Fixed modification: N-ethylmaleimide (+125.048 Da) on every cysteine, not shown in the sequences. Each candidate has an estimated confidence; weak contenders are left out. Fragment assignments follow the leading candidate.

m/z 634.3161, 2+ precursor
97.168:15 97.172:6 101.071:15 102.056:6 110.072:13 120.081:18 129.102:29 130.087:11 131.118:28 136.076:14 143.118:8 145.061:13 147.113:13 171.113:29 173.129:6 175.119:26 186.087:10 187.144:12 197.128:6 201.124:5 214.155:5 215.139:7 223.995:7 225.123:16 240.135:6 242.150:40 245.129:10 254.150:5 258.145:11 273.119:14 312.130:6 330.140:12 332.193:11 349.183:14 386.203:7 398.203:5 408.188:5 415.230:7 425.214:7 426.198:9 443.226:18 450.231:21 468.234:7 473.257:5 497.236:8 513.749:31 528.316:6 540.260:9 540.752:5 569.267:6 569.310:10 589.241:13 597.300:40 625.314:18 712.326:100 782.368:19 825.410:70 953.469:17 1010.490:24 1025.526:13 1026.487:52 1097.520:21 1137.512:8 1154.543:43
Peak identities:
| m/z | ion |
|---|---|
| 101.071 | imm. Q |
| 120.081 | imm. F |
| 143.118 | a(2) |
| 145.061 | internal-GS |
| 171.113 | b(2) |
| 175.119 | y(1) |
| 186.087 | internal-GQ |
| 214.155 | internal-QI-CO |
| 240.135 | b(3)-H2O |
| 242.150 | internal-QI |
| 258.145 | b(3) |
| 273.119 | internal-SGQ |
| 330.140 | internal-GSGQ |
| 349.183 | y(3) |
| 386.203 | internal-SGQI |
| 415.230 | a(5) |
| 425.214 | b(5)-H2O |
| 426.198 | b(5)-NH3 |
| 443.226 | b(5) |
| 450.231 | y(4) |
| 468.234 | y(8)-H2O²⁺ |
| 497.236 | y(9)-NH3²⁺ |
| 540.260 | y(10)-H2O²⁺ |
| 540.752 | y(10)-NH3²⁺ |
| 569.267 | y(11)-NH3²⁺ |
| 597.300 | y(5) |
| 625.314 | parent-H2O²⁺ |
| 712.326 | y(6) |
| 825.410 | y(7) |
| 953.469 | y(8) |
| 1010.490 | y(9) |
| 1097.520 | y(10) |
| 1137.512 | y(11)-NH3 |
| 1154.543 | y(11) |
Peptide: IGSGQIDFTSSR
Certainty: confident
PTMs: none | Formula: C53H86N16O20 | Intensity explained: 63% | Backbone bonds with an ion: 10 of 11 | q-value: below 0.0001 | Organism: Drosophila melanogaster | Stretches of unproven order: none

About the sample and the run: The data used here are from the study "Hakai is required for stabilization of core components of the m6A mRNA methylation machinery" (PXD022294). Taxonomy: Drosophila melanogaster. Sample conditions: strain: S2R+; material: cells; genotype: control knockdown (lacZ dsRNA). The proteins had been digested by trypsin. Instrument used: Q Exactive Plus. Fragmentation used: HCD.